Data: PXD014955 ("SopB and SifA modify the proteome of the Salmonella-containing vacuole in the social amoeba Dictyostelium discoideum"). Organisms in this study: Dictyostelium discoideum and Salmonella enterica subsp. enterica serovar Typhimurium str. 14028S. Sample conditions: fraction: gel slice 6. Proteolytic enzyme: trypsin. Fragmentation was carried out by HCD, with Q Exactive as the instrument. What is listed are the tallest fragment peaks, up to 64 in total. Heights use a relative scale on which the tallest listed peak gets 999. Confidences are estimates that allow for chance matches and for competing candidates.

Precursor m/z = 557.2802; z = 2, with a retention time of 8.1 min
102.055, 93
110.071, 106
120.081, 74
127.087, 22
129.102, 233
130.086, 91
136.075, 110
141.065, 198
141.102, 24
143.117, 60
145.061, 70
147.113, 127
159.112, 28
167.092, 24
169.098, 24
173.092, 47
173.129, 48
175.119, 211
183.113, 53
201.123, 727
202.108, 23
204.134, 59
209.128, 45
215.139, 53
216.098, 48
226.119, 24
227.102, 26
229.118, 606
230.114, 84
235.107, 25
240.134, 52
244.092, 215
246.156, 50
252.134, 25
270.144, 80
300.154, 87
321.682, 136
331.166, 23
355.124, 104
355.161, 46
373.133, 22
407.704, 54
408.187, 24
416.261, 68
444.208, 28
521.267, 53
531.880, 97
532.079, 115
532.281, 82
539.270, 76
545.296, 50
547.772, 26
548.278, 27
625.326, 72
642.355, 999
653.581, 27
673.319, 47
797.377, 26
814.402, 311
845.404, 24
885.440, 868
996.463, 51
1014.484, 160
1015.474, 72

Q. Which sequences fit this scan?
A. VEAD(+57.02)PEQLR, probability 90%

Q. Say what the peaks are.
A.
  102.055 immonium E
  175.119 y1
  201.123 a2
  216.098 internal AD(+57.02)-CO
  227.102 internal PE
  229.118 b2
  244.092 internal AD(+57.02)
  300.154 b3
  321.682 y5^2
  355.124 internal EAD(+57.02)-H2O
  355.161 internal PEQ
  373.133 internal EAD(+57.02)
  407.704 y6^2
  416.261 y3
  548.278 parent-H2O^2
  625.326 y5-NH3
  642.355 y5
  797.377 y6-NH3
  814.402 y6
  885.440 y7
  996.463 y8-H2O
  1014.484 y8

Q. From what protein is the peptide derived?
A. Beta-ureidopropionase (pyd3, Q964D8, Dictyostelium discoideum), residues 62 to 70.

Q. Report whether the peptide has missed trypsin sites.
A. No, none.

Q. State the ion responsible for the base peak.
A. Peak m/z 642.355 -> y5: the last 5 residues (PEQLR), charge 1+.

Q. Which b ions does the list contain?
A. b2 and b3.